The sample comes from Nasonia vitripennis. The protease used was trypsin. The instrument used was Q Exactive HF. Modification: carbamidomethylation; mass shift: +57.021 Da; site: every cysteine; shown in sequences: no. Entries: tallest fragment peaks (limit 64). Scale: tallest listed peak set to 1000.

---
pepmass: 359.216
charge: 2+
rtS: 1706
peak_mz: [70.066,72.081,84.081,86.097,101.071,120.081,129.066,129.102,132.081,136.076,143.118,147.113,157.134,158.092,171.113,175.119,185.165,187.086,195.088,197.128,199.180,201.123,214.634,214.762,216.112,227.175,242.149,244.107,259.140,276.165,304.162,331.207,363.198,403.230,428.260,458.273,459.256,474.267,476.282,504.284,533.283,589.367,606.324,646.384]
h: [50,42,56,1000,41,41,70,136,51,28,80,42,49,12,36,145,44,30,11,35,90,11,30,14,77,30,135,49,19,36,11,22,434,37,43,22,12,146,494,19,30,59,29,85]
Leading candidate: AGLLSTR
Probability: 99%
PTMs: none
Formula: C30H56N10O10
Backbone bonds with an ion: 6 of 6
Species: Nasonia vitripennis
Measured neutral mass: 716.417 Da
Order not fixed by the main ion series: none
Explained peaks: L/I immonium 86.097, a2 101.071, b2 129.066, int. GL-CO 143.118, y1-NH3 158.092, int. GL 171.113, y1 175.119, int. LL-CO 199.180, int. LS 201.123, int. LL 227.175, b3 242.149, y2-NH3 259.140, y2 276.165, y3 363.198, y4-H2O 458.273, y4-NH3 459.256, y4 476.282, y5 589.367, y6 646.384